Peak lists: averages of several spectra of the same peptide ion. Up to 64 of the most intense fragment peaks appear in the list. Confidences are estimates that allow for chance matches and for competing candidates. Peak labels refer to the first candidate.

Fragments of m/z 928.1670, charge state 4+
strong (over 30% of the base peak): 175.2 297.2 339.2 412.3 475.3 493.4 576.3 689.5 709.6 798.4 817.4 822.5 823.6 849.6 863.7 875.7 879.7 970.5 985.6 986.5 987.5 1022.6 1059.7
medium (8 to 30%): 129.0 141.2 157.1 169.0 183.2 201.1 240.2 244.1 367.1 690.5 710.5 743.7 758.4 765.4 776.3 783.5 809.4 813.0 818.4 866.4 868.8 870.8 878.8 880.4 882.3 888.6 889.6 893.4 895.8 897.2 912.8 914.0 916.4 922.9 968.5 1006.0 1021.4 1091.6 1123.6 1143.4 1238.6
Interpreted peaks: 175.2: y1 +R; 475.3: y4 +TAQ; 576.3: y5 +T; 689.5: y6 +L; 817.4: y7 +Q; 888.6: y8 +A; 985.6: y9 +P; 493.4: y9^2; 412.3: b4; 822.5: b8; 893.4: b9 +A; 1022.6: b10 +E; 1123.6: b11 +T; 1238.6: b12 +D; 157.1: y1-H2O; 968.5: y9-NH3; 129.0: a1; 818.4: y7 iso1; 823.6: b8 iso1; 986.5: y9 iso1
Proposed sequence: RPSAPTVIAETDDTANDTNGEDS[+79.9663]EGTPAQLTTAQR
Confidence: possible, 60%
Also possible: RPSAPTVIAETDDTANDTNGEDSEGT[+79.9663]PAQLTTAQR (unlikely, 15%); RPSAPTVIAETDDT[+79.9663]ANDTNGEDSEGTPAQLTTAQR (unlikely, 15%); RPSAPTVIAETDDTANDT[+79.9663]NGEDSEGTPAQLTTAQR (unlikely, 5%)
The doubt is over which residue is modified.

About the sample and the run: Sample organism: Zea mays. Method used for fragmentation: HCD. Fragment m/z values are accurate only to about 0.5.